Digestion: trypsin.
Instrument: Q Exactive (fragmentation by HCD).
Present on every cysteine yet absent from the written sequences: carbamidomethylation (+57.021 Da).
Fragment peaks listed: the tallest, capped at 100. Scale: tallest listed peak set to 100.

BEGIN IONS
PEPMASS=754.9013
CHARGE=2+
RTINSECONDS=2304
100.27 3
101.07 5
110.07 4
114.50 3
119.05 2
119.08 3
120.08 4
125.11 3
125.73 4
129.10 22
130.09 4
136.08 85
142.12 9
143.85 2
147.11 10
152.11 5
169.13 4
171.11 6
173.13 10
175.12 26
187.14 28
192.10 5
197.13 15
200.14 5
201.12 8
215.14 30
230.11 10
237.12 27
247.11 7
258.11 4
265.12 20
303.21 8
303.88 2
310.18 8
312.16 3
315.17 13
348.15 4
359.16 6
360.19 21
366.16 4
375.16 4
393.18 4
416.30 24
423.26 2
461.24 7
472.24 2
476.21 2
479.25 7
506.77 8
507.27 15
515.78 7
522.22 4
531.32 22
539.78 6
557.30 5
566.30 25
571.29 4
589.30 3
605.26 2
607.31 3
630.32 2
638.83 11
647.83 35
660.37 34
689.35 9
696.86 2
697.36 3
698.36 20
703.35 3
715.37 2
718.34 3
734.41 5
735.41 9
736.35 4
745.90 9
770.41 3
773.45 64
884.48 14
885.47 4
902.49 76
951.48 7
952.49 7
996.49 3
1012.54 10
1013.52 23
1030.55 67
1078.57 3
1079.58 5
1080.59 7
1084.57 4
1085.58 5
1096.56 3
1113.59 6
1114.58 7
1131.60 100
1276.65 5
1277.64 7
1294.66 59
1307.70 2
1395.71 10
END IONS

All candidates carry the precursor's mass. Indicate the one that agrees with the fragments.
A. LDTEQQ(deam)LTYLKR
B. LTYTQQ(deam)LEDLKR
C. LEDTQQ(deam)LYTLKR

B
b and y ions with a match: 5 for A, 19 for B and 5 for C.

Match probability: 99%
Assigned peaks: y1 175.12, y2 303.21, y3 416.30, y4 531.32, y5 660.37, y6 773.45, y7 902.49, y8 1030.55, y8^2 515.78, y9 1131.60, y9^2 566.30, y10 1294.66, y10^2 647.83, y11 1395.71, y11^2 698.36, b2 215.14, b4 479.25, b5 607.31, b6 736.35, y7-H2O 884.48, y7-NH3 885.47, y8-H2O 1012.54, y8-NH3 1013.52, y8-H2O^2 506.77, y8-NH3^2 507.27, y9-H2O 1113.59, y9-NH3 1114.58, y9-H2O^2 557.30, y10-H2O 1276.65, y10-NH3 1277.64, y10-H2O^2 638.83, y11-H2O^2 689.35, b2-H2O 197.13, b3-H2O 360.19, b4-H2O 461.24, b5-H2O 589.30, b6-H2O 718.34, a2 187.14, precursor-H2O^2 745.90, TQ internal 230.11, TY-CO internal 237.12, TY-H2O internal 247.11, QQ(deam) internal 258.11, TY internal 265.12, TYT-H2O internal 348.15, TQQ(deam) internal 359.16, TYT internal 366.16, YTQ-H2O internal 375.16, YTQ internal 393.18, TQQ(deam)L internal 472.24, YTQQ(deam) internal 522.22, immonium Q 101.07, immonium Y 136.08